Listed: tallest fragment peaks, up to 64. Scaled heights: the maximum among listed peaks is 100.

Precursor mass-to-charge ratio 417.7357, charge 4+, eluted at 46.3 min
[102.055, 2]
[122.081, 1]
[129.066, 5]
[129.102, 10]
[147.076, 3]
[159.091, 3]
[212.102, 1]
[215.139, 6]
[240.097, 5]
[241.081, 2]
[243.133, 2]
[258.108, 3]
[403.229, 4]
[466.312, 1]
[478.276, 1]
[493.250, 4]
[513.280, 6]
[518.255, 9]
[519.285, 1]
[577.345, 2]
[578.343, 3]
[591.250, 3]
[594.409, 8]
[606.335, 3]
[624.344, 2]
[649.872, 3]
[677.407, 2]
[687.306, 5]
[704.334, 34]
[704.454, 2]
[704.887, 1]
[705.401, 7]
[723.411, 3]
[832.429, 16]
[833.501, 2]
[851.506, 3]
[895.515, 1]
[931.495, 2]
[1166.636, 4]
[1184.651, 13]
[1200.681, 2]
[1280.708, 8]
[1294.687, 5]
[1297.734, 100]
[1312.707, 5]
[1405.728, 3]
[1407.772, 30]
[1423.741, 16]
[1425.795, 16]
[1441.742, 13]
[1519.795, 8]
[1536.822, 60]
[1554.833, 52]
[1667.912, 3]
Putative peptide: LEQPRIVKWDRDL [very high, 99%]
Modified residues: none; Formula: C75H122N22O21; Theoretical neutral mass: 1666.9155 Da; Error: -1.1 ppm; Intensity explained: 75%; Bonds covered: 11 of 12; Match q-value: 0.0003; Neutral mass: 1666.914 Da; Order taken from the database: R11-D12
Fragment assignments: 102.055 is immonium E, 159.091 is immonium W, 215.139 is a2, 240.097 is int EQ-18, 243.133 is b2, 258.108 is int EQ, 403.229 is y3, 466.312 is int PRIV, 518.255 is y4, 594.409 is int PRIVK, 606.335 is b5-18, 624.344 is b5, 687.306 is y5-17, 704.334 is y5, 704.887 is y11-17^2, 832.429 is y6, 931.495 is y7, 1200.681 is y9, 1280.708 is y10-17, 1297.734 is y10, 1407.772 is y11-18, 1425.795 is y11, 1519.795 is b12-17, 1536.822 is b12, 1554.833 is y12, 1667.912 is parent

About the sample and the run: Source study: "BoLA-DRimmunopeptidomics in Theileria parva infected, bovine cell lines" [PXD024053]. The sample was taken from Bos taurus. No enzymatic digestion preceded the measurement of these peptides.